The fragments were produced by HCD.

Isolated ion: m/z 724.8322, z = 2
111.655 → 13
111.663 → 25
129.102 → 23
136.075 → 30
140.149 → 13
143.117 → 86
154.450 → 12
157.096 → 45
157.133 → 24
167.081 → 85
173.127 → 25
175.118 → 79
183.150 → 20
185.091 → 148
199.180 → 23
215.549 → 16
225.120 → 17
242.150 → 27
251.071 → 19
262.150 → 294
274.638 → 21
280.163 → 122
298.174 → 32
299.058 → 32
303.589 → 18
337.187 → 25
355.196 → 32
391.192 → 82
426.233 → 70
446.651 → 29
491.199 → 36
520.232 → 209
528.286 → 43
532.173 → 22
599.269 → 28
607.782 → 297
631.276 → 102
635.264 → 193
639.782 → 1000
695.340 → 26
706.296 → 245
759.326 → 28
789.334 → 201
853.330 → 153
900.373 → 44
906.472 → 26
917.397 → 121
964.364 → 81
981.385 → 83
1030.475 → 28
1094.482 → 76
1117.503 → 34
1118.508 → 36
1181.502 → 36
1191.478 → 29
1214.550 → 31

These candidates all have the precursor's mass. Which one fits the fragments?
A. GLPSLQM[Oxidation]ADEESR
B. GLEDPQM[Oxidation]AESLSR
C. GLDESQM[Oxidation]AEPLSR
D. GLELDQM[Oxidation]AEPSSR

Option: A; peptide: GLPSLQM[Oxidation]ADEESR. The counts of b and y ions that match are 13 for A, 3 for B, 3 for C and 3 for D.

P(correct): 0.99
Labelled peaks: {"143.117": "a2", "157.096": "internal PS-CO", "167.081": "internal PS-H2O", "175.118": "y1", "185.091": "internal PS", "242.150": "internal LQ", "262.150": "y2", "280.163": "internal LPS-H2O", "298.174": "internal LPS", "337.187": "b4-H2O", "355.196": "b4", "391.192": "y3", "426.233": "internal PSLQ", "491.199": "y8++", "520.232": "y4", "607.782": "y11-CH4SO++", "635.264": "y5", "639.782": "y11++", "706.296": "y6", "789.334": "y7-CH4SO", "853.330": "y7", "917.397": "y8-CH4SO", "964.364": "y8-NH3", "981.385": "y8", "1030.475": "y9-CH4SO", "1094.482": "y9", "1117.503": "y10-CH4SO", "1118.508": "y10-CH4SO isotope", "1181.502": "y10", "1214.550": "y11-CH4SO"}